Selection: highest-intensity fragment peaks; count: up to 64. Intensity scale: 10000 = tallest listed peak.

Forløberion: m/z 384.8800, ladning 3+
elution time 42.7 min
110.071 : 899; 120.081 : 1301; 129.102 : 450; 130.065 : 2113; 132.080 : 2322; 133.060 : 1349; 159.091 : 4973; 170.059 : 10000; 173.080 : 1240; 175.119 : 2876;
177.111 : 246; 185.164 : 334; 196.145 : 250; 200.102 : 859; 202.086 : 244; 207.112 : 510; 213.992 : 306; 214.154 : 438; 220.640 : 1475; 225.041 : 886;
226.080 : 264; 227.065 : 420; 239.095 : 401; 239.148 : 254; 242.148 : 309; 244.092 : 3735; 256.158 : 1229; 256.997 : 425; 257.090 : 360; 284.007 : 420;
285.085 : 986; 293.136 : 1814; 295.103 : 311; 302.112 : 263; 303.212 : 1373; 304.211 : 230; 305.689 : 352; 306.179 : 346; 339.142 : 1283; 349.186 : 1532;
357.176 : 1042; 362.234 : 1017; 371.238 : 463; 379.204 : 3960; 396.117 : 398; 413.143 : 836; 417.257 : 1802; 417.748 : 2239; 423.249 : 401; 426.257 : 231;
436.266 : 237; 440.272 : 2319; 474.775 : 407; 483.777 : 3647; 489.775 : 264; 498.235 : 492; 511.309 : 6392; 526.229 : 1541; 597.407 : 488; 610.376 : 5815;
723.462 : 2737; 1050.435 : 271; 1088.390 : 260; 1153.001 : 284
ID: WDQLVAHKR
Conf.: secure, 99%
Competing matches: none found
Formula: C52H81N17O13
Calculated monoisotopic mass: 1151.6200 Da
Matched intensity: 58%
Bond coverage: 8 of 8
Source protein: DNA-binding protein REPIN1 (REPIN1, Q9BWE0)
Organism: Homo sapiens
Residues the ladder does not order: none
Fragment assignments:
110.071	imm(H)
159.091	imm(W)
175.119	y1
214.154	int QL-CO
220.640	y3^2+
242.148	int QL
244.092	int DQ
256.158	y4^2+
302.112	b2
303.212	y2
305.689	y5^2+
357.176	int DQL
362.234	y6^2+
379.204	prec-NH3^3+
413.143	b3-NH3
417.748	y7-NH3^2+
423.249	y3-NH3
436.266	int VAHK
440.272	y3
474.775	y8-H2O^2+
483.777	y8^2+
511.309	y4
526.229	b4-NH3
610.376	y5
723.462	y6

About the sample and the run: Organism(s): Homo sapiens. Fragmentation = HCD.